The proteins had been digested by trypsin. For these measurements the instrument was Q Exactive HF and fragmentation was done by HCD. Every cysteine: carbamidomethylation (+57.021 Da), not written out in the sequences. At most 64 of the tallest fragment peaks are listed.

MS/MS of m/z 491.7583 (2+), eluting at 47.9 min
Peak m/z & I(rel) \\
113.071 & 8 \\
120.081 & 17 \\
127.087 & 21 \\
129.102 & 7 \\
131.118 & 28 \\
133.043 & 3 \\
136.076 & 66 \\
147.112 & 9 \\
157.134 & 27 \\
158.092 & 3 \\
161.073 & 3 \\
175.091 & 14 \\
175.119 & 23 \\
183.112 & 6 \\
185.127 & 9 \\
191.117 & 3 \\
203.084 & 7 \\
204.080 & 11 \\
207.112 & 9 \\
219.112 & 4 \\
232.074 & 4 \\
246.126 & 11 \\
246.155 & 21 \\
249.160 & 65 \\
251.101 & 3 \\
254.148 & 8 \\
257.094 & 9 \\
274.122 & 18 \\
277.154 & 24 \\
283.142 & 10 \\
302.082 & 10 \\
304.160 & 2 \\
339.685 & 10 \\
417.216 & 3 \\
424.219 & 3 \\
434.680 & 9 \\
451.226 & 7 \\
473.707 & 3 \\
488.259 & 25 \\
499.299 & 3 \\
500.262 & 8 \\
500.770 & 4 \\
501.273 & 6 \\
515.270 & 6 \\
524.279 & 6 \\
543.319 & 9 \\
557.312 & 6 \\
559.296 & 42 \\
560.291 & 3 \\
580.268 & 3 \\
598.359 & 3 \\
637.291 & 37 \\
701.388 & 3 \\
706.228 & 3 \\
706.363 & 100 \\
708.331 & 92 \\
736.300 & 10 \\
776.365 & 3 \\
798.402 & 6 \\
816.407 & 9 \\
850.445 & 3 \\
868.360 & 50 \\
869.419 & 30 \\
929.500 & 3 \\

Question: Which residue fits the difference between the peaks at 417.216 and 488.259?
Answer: For a gap of 71.043, the match is alanine (A), with residue mass 71.037.

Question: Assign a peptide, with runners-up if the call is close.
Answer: IYFAANQR
Match probability: 0.99
Alternative assignments: -

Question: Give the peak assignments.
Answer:
m/z 706.363: y_6
m/z 136.076: Y immonium
m/z 249.160: a_2
m/z 559.296: y_5
m/z 869.419: y_7
m/z 488.259: y_4
m/z 277.154: b_2
m/z 175.119: y_1
m/z 120.081: F immonium
m/z 219.112: int(FA)
m/z 191.117: int(FA-CO)
m/z 424.219: b_3
m/z 417.216: y_3
m/z 158.092: y_1-NH3
Likely interfering peptide: ICAGEFER, 2+, precursor 491.23. Ions: b_2 274.122, y_2 304.160, y_3 451.226, y_4 580.268, y_5 637.291, y_6 708.331, y_7 868.360